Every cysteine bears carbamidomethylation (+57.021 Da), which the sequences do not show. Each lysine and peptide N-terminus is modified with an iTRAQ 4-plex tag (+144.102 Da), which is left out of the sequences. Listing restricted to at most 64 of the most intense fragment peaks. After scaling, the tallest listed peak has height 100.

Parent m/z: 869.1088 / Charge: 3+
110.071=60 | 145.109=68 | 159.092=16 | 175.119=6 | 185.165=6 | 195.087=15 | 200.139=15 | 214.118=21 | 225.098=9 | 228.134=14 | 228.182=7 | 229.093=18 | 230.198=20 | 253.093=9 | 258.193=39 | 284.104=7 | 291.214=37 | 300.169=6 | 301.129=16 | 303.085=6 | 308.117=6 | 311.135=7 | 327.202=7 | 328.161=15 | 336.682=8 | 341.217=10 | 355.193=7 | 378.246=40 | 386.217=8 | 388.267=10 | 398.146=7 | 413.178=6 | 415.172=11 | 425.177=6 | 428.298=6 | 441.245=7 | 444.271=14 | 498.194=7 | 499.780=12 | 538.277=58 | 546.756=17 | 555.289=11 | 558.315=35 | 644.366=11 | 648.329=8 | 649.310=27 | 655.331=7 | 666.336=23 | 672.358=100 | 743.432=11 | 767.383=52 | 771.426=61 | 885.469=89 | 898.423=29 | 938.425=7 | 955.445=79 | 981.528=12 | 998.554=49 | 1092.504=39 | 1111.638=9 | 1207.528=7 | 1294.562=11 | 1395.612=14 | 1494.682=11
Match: LWNNVNLIVTSDHGMTQCSK (confidence 99%)
Modified residues: only the fixed ones | Elemental formula: C106[13C]6H181N31[15N]2O34S2 | Theoretical neutral mass: 2604.3032 Da | Precursor mass error: +0.5 ppm | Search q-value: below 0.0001 | Protein: Ectonucleotide pyrophosphatase/phosphodiesterase family member 5 (Enpp5, Q9EQG7) | Position in protein: 227-246 | Order not fixed by the main ion series: none
Marked peaks:
291.214	y1
378.246	y2
538.277	y3
666.336	y4
767.383	y5
898.423	y6
955.445	y7
1092.504	y8
546.756	y8²⁺
1207.528	y9
1294.562	y10
1395.612	y11
1494.682	y12
258.193	b1
444.271	b2
558.315	b3
672.358	b4
771.426	b5
885.469	b6
998.554	b7
1111.638	b8
648.329	y4-H2O
649.310	y4-NH3
938.425	y7-NH3
655.331	b4-NH3
981.528	b7-NH3
230.198	a1
644.366	a4
743.432	a5
195.087	internal-HG
200.139	internal-NL-CO
214.118	internal-NV
225.098	internal-DH-CO
228.134	internal-NL
229.093	internal-NN
253.093	internal-DH
301.129	internal-WN
327.202	internal-VNL
328.161	internal-NNV
341.217	internal-NLI
415.172	internal-WNN
441.245	internal-NVNL
110.071	immonium H
159.092	immonium W
145.109	whole tag

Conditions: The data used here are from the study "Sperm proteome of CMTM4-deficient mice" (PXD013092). The sample was obtained from Mus musculus. Conditions of this sample: material: sperm; itraq mix: Cmtm4 knockout and wild type. Protease used: trypsin. Spectrometer: Q Exactive.